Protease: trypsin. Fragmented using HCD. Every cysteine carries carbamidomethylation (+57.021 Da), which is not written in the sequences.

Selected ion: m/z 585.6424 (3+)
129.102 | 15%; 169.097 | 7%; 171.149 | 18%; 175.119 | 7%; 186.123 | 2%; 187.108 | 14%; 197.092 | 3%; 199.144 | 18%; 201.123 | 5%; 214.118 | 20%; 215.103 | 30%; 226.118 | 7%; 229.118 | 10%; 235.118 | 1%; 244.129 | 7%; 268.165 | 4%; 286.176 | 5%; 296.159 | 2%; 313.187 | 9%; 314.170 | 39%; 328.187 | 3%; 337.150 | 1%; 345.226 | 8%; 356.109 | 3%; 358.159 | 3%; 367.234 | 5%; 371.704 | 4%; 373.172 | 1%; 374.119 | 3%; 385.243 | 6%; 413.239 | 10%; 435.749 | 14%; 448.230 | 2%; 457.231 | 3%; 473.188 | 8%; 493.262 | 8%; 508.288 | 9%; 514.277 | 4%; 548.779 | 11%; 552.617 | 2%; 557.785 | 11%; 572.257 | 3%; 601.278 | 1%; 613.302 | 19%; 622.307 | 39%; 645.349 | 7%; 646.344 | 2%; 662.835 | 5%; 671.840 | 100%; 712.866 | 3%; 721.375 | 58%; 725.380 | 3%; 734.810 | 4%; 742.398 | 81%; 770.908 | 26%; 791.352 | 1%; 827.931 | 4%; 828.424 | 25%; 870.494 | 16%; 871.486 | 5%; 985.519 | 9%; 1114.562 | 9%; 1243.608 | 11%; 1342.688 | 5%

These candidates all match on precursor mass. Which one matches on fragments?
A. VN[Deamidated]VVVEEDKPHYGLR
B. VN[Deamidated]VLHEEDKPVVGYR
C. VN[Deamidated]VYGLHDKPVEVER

Selected: A, VN[Deamidated]VVVEEDKPHYGLR. Matched b and y ion counts: 22 for A, 6 for B and 6 for C.

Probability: 0.99
Peak identities: 671.840 y11^2 | 742.398 y6 | 721.375 y12^2 | 314.170 b3 | 622.307 y10^2 | 215.103 b2 | 770.908 y13^2 | 828.424 y14^2 | 613.302 y10-H2O^2 | 171.149 internal VV-CO | 199.144 internal VV | 870.494 y7 | 187.108 a2 | 435.749 y7^2 | 557.785 y9^2 | 1243.608 y10 | 548.779 y9-H2O^2 | 413.239 b4 | 229.118 internal VE | 985.519 y8 | 508.288 y4 | 1114.562 y9 | 493.262 y8^2 | 473.188 internal VEED | 345.226 y3 | 645.349 y5 | 175.119 y1 | 244.129 internal DK | 385.243 a4 | 1342.688 y11 | 201.123 internal VE-CO | 662.835 y11-H2O^2 | 286.176 a3 | 514.277 y13^3 | 371.704 y6^2 | 374.119 internal EED | 328.187 internal VVE | 197.092 b2-H2O | 725.380 y6-NH3 | 358.159 internal VEE | 712.866 y12-NH3^2 | 356.109 internal EED-H2O | 457.231 internal VVEE | 296.159 b3-H2O | 552.617 y14^3 | 235.118 internal PH | 373.172 internal EDK